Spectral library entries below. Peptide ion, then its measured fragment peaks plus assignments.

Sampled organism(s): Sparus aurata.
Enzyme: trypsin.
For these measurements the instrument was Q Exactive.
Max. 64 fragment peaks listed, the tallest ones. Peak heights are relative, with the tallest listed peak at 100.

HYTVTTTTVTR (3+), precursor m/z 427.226
* [92.654:13]
* [101.071:26]
* [102.055:23]
* [104.053:10]
* [110.071:100] = imm(H)
* [112.087:16] = imm(R-NH3)
* [113.071:12]
* [115.087:23]
* [120.081:57]
* [129.066:11]
* [129.102:94]
* [130.086:36]
* [136.076:37] = imm(Y)
* [139.086:11]
* [143.118:20]
* [147.112:33]
* [157.097:11]
* [158.092:11] = y1-NH3
* [167.081:14]
* [171.149:25]
* [173.128:46] = internal-TV-CO
* [175.107:11]
* [175.119:78] = y1
* [185.092:12]
* [201.123:19] = internal-TV
* [203.127:15]
* [204.134:27]
* [240.134:10]
* [244.165:19]
* [246.156:44]
* [253.165:10]
* [259.140:23] = y2-NH3
* [271.157:11]
* [272.171:21]
* [273.134:25] = a2
* [276.166:33] = y2
* [278.148:10]
* [301.129:60] = b2
* [321.681:11]
* [340.140:22]
* [341.217:57]
* [375.235:61] = y3
* [380.228:10]
* [384.166:10] = b3-H2O
* [402.176:38] = b3
* [420.207:16]
* [432.255:12]
* [476.282:87] = y4
* [483.235:19] = b4-H2O
* [501.245:26] = b4
* [535.772:21]
* [541.308:10]
* [541.746:22]
* [555.289:13]
* [577.329:55] = y5
* [584.279:24] = b5-H2O
* [591.280:16]
* [611.315:19]
* [642.355:17]
* [667.316:11]
* [678.379:18] = y6
* [683.343:16]
* [837.339:19]
* [936.400:11]
Reliability: 0.99